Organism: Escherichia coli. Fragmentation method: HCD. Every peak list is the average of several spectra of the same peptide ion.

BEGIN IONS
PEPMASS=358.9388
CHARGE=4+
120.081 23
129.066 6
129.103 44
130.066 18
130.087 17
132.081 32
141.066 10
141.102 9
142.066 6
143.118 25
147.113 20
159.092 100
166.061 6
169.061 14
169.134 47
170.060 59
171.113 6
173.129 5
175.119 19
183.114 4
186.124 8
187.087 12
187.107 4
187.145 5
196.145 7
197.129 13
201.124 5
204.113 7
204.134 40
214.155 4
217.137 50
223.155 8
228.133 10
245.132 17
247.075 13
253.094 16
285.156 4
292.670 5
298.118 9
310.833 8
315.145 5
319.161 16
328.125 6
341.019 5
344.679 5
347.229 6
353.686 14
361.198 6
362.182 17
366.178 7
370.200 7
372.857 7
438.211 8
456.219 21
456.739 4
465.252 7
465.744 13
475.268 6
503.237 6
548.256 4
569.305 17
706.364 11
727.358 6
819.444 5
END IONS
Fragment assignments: 147.11 is y1 +K, 204.13 is y2 +G, 319.16 is y3 +D, 456.22 is y4 +H, 569.31 is y5 +L, 285.16 is y5²⁺, 706.36 is y6 +H, 353.69 is y6²⁺, 819.44 is y7 +I, 129.10 is y1-H2O, 130.09 is y1-NH3, 186.12 is y2-H2O, 187.11 is y2-NH3, 438.21 is y4-H2O, 344.68 is y6-H2O²⁺, 465.25 is y8-H2O²⁺, 465.74 is y8-NH3²⁺, 169.06 is b2-H2O, 366.18 is internal LHD, 503.24 is internal HLHD, 159.09 is imm W
Putative peptide: EGLWQIHLHDGK
Reliability: almost certain
Modifications: none; Formula: C65H97N19O18; Theoretical neutral mass: 1431.7259 Da; Stretches of unproven order: E1-Q5